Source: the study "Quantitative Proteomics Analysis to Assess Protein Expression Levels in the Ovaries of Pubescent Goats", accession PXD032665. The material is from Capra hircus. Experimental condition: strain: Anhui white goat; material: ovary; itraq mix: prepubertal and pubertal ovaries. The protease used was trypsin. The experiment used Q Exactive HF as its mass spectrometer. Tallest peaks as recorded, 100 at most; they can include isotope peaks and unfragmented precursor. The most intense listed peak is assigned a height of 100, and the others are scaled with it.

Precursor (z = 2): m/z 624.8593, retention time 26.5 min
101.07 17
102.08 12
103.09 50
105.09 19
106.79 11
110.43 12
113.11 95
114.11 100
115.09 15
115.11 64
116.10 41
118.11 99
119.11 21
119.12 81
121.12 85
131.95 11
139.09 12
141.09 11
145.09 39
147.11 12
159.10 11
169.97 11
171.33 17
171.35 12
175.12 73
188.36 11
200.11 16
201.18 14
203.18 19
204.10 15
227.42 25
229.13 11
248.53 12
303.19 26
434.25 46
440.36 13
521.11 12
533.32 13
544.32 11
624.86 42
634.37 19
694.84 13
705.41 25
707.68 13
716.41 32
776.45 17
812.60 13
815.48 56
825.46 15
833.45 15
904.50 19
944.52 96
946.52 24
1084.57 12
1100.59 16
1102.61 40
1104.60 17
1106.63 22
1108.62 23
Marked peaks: 101.07: Q immonium; 113.11: tag reporter; 114.11: tag reporter; 115.11: tag reporter; 118.11: tag reporter; 119.11: tag reporter; 119.12: tag reporter; 121.12: tag reporter; 175.12: y1; 229.13: y2-NH3; 434.25: b1; 533.32: b2; 544.32: y5; 624.86: precursor++; 634.37: b3; 705.41: b4; 716.41: y7; 776.45: b5; 815.48: y8; 904.50: b6
Rank 1: [iTRAQ8plex]-EVTAAQVAR [almost certain, 99%]
Modified residues: an iTRAQ 8-plex tag on the N-terminus
Monoisotopic mass: 1247.7141 Da
Error: -8.0 ppm
Bonds covered: 7 of 8
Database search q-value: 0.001
Source protein: CCR4-NOT transcription complex subunit 1 (CNOT1, A0A452E3Z9)
Location: 284-292
Taxon: Capra hircus
Neutral mass: 1247.704 Da